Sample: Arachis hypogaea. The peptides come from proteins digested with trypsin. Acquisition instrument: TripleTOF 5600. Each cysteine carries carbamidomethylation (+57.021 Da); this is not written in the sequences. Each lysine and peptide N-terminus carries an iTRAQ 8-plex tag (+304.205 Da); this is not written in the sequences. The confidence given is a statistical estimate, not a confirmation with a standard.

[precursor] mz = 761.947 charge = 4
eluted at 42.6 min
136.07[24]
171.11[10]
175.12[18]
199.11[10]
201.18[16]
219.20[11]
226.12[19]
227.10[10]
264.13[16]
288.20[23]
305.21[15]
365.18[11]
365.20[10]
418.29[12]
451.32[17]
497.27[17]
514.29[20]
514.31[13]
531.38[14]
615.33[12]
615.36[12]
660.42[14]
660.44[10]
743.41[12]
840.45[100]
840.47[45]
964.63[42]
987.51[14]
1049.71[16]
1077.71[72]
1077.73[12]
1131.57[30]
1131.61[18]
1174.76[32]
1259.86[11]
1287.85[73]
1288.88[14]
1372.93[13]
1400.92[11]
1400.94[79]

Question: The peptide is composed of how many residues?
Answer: 22 residues.

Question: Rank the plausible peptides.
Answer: KLNLPILPTTTIGSFPQTPELR
Confidence: 0.99

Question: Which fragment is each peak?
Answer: 840.45 y7, 1400.94 b7, 1287.85 b6, 964.63 b3, 1174.76 b5, 1131.57 y10, 288.20 y2, 514.29 y4, 226.12 PQ internal, 175.12 y1, 497.27 y4-17, 1049.71 a4, 305.21 tag ion, 987.51 y8, 1372.93 a7, 743.41 y6, 615.33 y5, 1077.73 b4, 1259.86 a6, 171.11 IG internal

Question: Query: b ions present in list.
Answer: b3, b4, b5, b6 and b7.